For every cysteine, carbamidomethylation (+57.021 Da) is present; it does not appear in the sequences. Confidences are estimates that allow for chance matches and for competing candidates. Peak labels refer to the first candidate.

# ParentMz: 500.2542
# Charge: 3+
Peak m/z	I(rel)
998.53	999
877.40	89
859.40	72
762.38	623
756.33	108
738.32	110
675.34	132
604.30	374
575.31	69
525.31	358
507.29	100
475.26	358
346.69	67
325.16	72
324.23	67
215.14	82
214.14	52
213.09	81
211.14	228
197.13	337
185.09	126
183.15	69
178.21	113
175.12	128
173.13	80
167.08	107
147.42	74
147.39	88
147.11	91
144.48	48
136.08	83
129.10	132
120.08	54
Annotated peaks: 762.38 y_7 | 604.30 y_5 | 475.26 y_4 | 525.31 b_5 | 211.14 b_2 | 675.34 y_6 | 175.12 y_1 | 185.09 internal PD-CO | 507.29 b_5-H2O | 877.40 y_8 | 213.09 internal PD | 859.40 y_8-H2O | 183.15 a_2 | 324.23 b_3
Shortlist:
1) PLISNPDSAENSVR (0.99)
Bonds covered: 9 of 13
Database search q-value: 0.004
Protein match: Nuclear pore complex protein Nup98-Nup96 (LOC113508908, A0A7E5X573)
Residues: 770-783
Taxon: Trichoplusia ni
Observed mass: 1497.741 Da
Residues the ladder does not order: P1-L2, S4-N5, N11-V13

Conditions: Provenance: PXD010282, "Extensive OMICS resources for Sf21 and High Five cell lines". The study's record names Spodoptera frugiperda and Trichoplusia ni. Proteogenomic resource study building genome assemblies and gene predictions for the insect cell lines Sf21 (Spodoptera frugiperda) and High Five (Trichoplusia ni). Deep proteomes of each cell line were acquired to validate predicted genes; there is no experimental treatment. The sample: strain: High Five; material: cells; extract: tryptic peptides, high pH reversed-phase prefractionated; method: MaxQuant Andromeda peak list, HCD FTMS. Enzymatic digestion was performed using trypsin. Processing: isotope clusters collapsed and converted to charge 1; other peaks left as measured.